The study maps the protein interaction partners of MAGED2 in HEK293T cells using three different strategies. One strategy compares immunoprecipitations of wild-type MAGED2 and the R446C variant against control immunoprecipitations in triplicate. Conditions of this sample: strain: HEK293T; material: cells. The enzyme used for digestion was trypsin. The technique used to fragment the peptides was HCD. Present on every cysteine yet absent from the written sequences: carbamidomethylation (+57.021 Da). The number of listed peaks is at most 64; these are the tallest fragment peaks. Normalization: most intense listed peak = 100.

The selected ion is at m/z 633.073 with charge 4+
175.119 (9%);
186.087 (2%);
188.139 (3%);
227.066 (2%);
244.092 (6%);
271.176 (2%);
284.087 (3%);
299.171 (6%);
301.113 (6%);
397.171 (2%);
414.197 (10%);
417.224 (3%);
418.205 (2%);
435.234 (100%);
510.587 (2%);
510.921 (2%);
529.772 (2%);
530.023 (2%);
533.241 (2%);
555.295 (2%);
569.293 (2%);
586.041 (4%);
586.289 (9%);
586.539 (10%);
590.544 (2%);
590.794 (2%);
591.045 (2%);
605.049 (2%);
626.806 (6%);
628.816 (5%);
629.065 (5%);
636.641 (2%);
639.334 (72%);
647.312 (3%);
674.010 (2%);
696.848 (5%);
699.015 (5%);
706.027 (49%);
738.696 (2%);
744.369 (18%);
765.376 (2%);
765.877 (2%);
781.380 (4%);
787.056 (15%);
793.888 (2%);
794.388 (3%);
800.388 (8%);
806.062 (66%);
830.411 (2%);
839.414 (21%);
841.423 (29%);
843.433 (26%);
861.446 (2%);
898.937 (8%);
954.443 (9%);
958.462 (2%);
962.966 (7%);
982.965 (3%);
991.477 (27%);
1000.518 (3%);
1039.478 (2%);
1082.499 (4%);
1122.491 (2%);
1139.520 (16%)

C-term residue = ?
Arginine, written R.

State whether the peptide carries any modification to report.
Negative.

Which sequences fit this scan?
LGQDPYRLGHDPYRLTPDPYR
Confidence: confident

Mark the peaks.
175.119: y1 | 186.087: internal-GQ | 244.092: internal-QD | 271.176: a3 | 299.171: b3 | 301.113: internal-GQD | 397.171: b4-NH3 | 414.197: b4 | 417.224: y3-H2O | 418.205: b11+++ | 435.234: y3 | 510.587: y12+++ | 510.921: y12+++ 13C | 569.293: b10++ | 590.544: y19++++ | 590.794: y19++++ 13C | 591.045: y19++++ 13C2 | 626.806: b11++ | 628.816: parent-NH3++++ | 629.065: parent-NH3++++ 13C | 639.334: y10++ | 647.312: y5 | 696.848: y11++ | 699.015: b18+++ | 706.027: y17+++ | 744.369: y18+++ | 765.376: y12++ | 765.877: y12++ 13C | 787.056: y19+++ | 793.888: y13++ | 794.388: y13++ 13C | 806.062: y20+++ | 830.411: b7 | 841.423: y14-H2O++ | 843.433: y7-H2O | 861.446: y7 | 1000.518: b9